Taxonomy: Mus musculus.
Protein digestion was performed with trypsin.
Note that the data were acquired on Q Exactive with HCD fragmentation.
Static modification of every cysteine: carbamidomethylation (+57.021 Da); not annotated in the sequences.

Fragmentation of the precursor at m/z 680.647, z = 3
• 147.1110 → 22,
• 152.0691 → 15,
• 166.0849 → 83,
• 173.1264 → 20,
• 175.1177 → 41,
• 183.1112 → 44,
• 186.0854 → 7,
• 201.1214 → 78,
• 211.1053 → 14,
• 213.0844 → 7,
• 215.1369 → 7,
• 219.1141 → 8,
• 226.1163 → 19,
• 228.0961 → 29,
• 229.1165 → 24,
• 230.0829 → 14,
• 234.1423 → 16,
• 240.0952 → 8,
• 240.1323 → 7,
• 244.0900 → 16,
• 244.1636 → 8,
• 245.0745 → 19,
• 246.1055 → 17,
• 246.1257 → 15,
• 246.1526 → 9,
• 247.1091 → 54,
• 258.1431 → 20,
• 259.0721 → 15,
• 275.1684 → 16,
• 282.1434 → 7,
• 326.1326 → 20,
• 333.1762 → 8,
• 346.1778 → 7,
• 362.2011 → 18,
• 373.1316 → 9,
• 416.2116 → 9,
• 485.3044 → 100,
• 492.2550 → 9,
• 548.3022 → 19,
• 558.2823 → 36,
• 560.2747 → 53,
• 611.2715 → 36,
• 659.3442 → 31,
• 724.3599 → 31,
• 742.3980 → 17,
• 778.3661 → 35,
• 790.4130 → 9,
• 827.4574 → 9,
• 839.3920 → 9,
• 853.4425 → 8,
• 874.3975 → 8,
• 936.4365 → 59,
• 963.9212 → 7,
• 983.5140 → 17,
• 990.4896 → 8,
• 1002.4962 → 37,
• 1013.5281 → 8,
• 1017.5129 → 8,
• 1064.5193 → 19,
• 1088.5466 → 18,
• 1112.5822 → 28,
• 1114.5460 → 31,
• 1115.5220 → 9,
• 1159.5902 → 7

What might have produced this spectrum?
LDQEEM(ox)VDKPDIGSYER
Confidence: firm, 99%

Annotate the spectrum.
y1 at 175.1177, a2 at 201.1214, b2-H2O at 211.1053, b2 at 229.1165, int. IGS-H2O at 240.1323, int. IGS at 258.1431, int. DQE at 373.1316, y5 at 611.2715, y6 at 724.3599, y7 at 839.3920, y8 at 936.4365, y16++ at 963.9212, y9 at 1064.5193

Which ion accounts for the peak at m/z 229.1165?
m/z 229.1165 corresponds to b2, i.e. the first 2 residues (LD), charge 1+.